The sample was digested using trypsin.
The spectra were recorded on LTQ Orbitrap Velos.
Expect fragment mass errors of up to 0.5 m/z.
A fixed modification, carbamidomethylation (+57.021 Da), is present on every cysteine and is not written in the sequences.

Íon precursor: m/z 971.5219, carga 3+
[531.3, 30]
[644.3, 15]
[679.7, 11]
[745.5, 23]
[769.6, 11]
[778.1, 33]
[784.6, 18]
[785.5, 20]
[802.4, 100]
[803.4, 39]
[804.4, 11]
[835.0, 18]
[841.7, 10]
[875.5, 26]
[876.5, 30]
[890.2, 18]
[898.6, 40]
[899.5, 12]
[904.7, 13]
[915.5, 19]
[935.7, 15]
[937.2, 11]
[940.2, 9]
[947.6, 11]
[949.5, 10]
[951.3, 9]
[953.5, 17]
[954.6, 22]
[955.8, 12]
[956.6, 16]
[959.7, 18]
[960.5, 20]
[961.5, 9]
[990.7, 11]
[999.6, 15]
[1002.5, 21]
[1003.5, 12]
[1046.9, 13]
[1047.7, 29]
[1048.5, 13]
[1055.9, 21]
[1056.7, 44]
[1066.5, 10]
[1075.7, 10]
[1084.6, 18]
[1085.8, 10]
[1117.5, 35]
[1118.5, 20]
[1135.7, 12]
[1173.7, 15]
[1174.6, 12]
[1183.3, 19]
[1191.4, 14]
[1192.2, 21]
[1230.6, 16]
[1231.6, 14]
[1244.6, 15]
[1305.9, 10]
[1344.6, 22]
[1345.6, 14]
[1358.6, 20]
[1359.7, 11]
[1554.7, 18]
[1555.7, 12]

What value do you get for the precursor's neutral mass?
The neutral mass is 2911.544 Da, from (m/z − 1.00728) × 3.

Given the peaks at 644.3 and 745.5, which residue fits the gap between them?
The residue mass of threonine (T) is 101.0, which matches the gap of 101.2.

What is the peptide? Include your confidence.
SPHIQNLAVGGVANPINLDSIGTLNLER
P(correct): 99%

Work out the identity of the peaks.
531.3 [y4], 644.3 [y5], 745.5 [y6], 778.1 [y14(2+)], 802.4 [y7], 803.4 [y7 isotope], 835.0 [y15(2+)], 898.6 [b18(2+)], 915.5 [y8], 960.5 [b9], 961.5 [b9 isotope], 990.7 [b20-H2O(2+)], 999.6 [b20(2+) or b10-H2O], 1002.5 [y9], 1003.5 [y9 isotope], 1055.9 [b21(2+)], 1075.7 [b22-H2O(2+)], 1084.6 [b22(2+)], 1117.5 [y10], 1173.7 [b12], 1174.6 [b12 isotope], 1230.6 [y11], 1231.6 [y11 isotope], 1244.6 [b13], 1344.6 [y12], 1345.6 [y12 isotope], 1358.6 [b14], 1359.7 [b14 isotope], 1554.7 [y14], 1555.7 [y14 isotope]